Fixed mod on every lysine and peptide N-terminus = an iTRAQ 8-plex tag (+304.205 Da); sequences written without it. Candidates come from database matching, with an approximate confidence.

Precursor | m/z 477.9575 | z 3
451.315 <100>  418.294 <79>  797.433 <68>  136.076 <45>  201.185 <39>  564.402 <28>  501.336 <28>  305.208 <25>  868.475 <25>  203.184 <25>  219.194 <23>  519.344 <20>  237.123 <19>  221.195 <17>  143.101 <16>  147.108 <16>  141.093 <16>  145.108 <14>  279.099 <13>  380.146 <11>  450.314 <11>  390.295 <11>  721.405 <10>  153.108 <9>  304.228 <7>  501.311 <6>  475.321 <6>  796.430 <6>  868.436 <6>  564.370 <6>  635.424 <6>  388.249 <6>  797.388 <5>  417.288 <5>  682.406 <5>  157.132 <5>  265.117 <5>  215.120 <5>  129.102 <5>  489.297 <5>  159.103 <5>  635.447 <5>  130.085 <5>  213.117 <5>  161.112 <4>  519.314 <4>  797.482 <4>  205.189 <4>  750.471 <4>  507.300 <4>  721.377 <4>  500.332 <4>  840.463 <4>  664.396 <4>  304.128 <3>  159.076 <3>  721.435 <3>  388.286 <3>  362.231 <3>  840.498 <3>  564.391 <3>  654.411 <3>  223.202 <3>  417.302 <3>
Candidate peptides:
1. ITYDALK - very high
Monoisotopic mass: 1430.8594 Da | Mass error: -6.1 ppm | Bonds covered: 6 of 6 | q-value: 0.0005 | From protein: Uncharacterized protein (TEU_08005, A0A097QUZ2) | Taxon: Thermococcus eurythermalis | Order taken from the database: none
Labelled peaks: 451.315 y1+; 418.294 b1+; 797.433 b4+; 136.076 imm. Y; 564.402 y2+; 501.336 b2-H2O+; 305.208 tag ion; 868.475 b5+; 519.344 b2+; 237.123 internal-TY-CO; 279.099 internal-YD; 380.146 internal-TYD; 390.295 a1+; 682.406 b3+; 265.117 internal-TY; 635.447 y3+; 750.471 y4+; 664.396 b3-H2O+; 654.411 a3+

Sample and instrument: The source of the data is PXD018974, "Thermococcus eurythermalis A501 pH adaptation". Sample organism: Thermococcus eurythermalis. The proteome of the piezophilic hyperthermophilic archaeon Thermococcus eurythermalis A501 was profiled to study cross-stress adaptation. This dataset covers pH adaptation: cells grown at low pH (pH 4) or high pH (pH 9), compared with optimal conditions (85°C, pH 7, 2.3% NaCl), with four replicate cultures per condition quantified by 8-plex iTRAQ. Proteins were proteolysed with trypsin. What were the spectra measured on? TripleTOF 5600.